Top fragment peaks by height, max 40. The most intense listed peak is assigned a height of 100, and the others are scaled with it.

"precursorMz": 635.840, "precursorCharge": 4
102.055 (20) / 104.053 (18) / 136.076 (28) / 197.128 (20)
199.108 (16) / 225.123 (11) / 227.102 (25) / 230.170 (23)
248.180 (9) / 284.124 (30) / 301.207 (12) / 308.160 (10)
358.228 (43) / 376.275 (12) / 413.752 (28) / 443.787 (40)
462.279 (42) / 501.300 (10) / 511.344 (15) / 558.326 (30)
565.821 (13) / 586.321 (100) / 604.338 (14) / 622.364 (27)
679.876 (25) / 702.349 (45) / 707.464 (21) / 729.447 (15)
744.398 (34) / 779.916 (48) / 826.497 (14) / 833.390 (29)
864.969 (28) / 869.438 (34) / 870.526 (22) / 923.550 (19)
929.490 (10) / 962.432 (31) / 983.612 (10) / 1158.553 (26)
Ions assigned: y(6) 2+ = 443.787, y(7) 2+ +N[Deamidated] = 501.300, y(8) 2+ +E = 565.821, y(9) 2+ +I = 622.364, y(10) 2+ +D = 679.876, y(11) 2+ +E = 744.398, y(12) 2+ +A = 779.916, y(14) 2+ +GL = 864.969, y(15) 2+ +E = 929.490, b(1) +[TMT6plex]-A = 301.207, b(2) +G = 358.228, b(4) +PM = 586.321, b(7) +PEG = 869.438, a(4) = 558.326, internal TP = 199.108, internal PE = 227.102, internal PEG = 284.124, Imm-E = 102.055, Imm-M = 104.053, cleaved tag = 230.170
Call: [TMT6plex]-AGPMPEGLAEDIEN[Deamidated]GK[TMT6plex]VTPR
Confidence: confident
PTMs: a TMT 6/10/11-plex tag on the N-terminus, deamidation on N14 and a TMT 6/10/11-plex tag on K16 | Molecular formula: C104[13C]8H184N26[15N]2O36S | Calculated monoisotopic mass: 2539.3358 Da | Matched intensity: 58% | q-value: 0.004 | Source protein: Elongation factor 2 (EF2, I0CF14) | Residues the ladder does not order: P3-M4, G15-R20

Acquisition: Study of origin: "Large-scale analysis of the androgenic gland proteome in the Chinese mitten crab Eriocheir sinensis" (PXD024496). The sample is from Eriocheir sinensis. Androgenic glands ground in liquid nitrogen, sonicated in lysis buffer, proteins digested; peptides likely fractionated and analysed by LC-MS/MS on a Q Exactive HF. Recorded for this sample: material: androgenic gland. Digestion: trypsin. Acquisition: HCD on Q Exactive HF.